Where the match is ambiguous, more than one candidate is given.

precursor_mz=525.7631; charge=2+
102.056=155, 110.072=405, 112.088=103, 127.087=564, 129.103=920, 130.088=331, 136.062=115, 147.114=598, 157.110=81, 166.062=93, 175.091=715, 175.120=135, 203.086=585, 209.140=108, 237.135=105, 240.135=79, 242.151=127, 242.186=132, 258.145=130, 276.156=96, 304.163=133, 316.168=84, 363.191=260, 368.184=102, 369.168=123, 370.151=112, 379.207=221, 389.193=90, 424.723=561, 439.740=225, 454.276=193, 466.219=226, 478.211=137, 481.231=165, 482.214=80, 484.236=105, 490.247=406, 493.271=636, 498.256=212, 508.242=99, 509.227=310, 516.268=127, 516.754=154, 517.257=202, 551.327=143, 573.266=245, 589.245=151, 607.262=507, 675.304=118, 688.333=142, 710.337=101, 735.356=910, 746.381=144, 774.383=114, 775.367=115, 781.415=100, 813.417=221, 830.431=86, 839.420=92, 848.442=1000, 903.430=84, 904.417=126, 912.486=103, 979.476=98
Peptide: AMLKEDSEK (confidence 0.99)
Mods: none; Calculated monoisotopic mass: 1049.5063 Da; Explained intensity: 59%; Observed mass: 1049.512 Da; Residues the ladder does not order: none
Explained peaks: {"147.114": "y1", "276.156": "y2", "363.191": "y3", "478.211": "y4", "607.262": "y5", "735.356": "y6", "368.184": "y6^2", "848.442": "y7", "424.723": "y7^2", "979.476": "y8", "490.247": "y8^2", "203.086": "b2", "316.168": "b3", "688.333": "b6", "775.367": "b7", "904.417": "b8", "129.103": "y1-H2O", "130.088": "y1-NH3", "258.145": "y2-H2O", "589.245": "y5-H2O", "830.431": "y7-H2O", "481.231": "y8-H2O^2", "175.091": "a2", "516.754": "parent-H2O^2", "517.257": "parent-NH3^2", "242.186": "internal-LK", "102.056": "imm E"}

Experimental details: Origin (species): Desulfofundulus sp. TPOSR. The sample: strain: TPOSR (DSM 110707); genome: GCF_011393055.1; material: cells; treatment: methanol (20 mM) as electron donor; time: mid-exponential phase. Protease: trypsin. Instrument and fragmentation method: Orbitrap Exploris 480, HCD.